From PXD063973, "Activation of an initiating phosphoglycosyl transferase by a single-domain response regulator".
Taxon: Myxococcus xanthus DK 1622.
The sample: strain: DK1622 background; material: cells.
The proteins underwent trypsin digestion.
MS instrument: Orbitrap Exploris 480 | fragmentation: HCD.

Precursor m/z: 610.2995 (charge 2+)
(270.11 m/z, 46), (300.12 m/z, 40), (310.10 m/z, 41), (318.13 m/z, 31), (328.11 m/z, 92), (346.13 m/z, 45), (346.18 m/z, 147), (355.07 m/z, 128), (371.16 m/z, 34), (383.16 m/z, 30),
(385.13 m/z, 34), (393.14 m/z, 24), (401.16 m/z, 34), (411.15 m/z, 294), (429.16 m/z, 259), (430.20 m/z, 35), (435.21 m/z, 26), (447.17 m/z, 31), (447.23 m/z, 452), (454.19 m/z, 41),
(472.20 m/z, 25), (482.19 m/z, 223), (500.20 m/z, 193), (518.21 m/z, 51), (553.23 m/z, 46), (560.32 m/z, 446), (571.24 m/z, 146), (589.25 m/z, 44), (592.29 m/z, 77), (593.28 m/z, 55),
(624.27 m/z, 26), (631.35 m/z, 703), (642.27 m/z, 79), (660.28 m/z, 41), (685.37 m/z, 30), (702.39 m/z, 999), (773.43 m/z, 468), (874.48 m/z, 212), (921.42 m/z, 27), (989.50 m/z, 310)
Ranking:
* ETDTAAAITGNR, probability 99%
Modified residues: none | Precursor mass error: +0.3 ppm | Matched intensity: 79% | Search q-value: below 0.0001 | Protein's organism: Myxococcus xanthus | Measured neutral mass: 1218.584 Da | Order not fixed by the main ion series: E1-T2, G10-R12
Peaks accounted for:
(270.11 m/z, 46) = unknown, (300.12 m/z, 40) = unknown, (310.10 m/z, 41) = unknown, (318.13 m/z, 31) = a3, (328.11 m/z, 92) = b3-H2O, (346.13 m/z, 45) = b3, (346.18 m/z, 147) = y3, (355.07 m/z, 128) = unknown, (371.16 m/z, 34) = unknown, (383.16 m/z, 30) = unknown,
(385.13 m/z, 34) = unknown, (393.14 m/z, 24) = unknown, (401.16 m/z, 34) = unknown, (411.15 m/z, 294) = unknown, (429.16 m/z, 259) = b4-H2O, (430.20 m/z, 35) = y4-NH3, (435.21 m/z, 26) = unknown, (447.17 m/z, 31) = b4, (447.23 m/z, 452) = y4, (454.19 m/z, 41) = unknown,
(472.20 m/z, 25) = unknown, (482.19 m/z, 223) = unknown, (500.20 m/z, 193) = b5-H2O, (518.21 m/z, 51) = b5, (553.23 m/z, 46) = unknown, (560.32 m/z, 446) = y5, (571.24 m/z, 146) = b6-H2O, (589.25 m/z, 44) = b6, (592.29 m/z, 77) = unknown, (593.28 m/z, 55) = unknown,
(624.27 m/z, 26) = unknown, (631.35 m/z, 703) = y6, (642.27 m/z, 79) = b7-H2O, (660.28 m/z, 41) = b7, (685.37 m/z, 30) = y7-NH3, (702.39 m/z, 999) = y7, (773.43 m/z, 468) = y8, (874.48 m/z, 212) = y9, (921.42 m/z, 27) = unknown, (989.50 m/z, 310) = y10